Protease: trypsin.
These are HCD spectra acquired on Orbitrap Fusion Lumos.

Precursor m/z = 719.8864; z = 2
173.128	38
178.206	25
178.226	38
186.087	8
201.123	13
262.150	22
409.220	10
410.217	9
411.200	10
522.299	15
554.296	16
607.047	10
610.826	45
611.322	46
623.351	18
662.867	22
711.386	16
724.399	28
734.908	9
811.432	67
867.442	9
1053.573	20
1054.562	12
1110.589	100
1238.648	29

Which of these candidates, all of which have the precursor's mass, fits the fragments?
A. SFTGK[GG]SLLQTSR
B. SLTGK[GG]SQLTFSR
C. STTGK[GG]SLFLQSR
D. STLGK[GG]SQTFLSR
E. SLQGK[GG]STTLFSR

Answer: E

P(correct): 0.99
Explained peaks: 173.13 -> a2 | 186.09 -> int QG | 201.12 -> b2 | 262.15 -> y2 | 409.22 -> y3 | 522.30 -> y4 | 610.83 -> y10-H2O^2+ | 611.32 -> b5-NH3 | 623.35 -> y5 | 724.40 -> y6 | 811.43 -> y7 | 1053.57 -> y8 | 1110.59 -> y9 | 1238.65 -> y10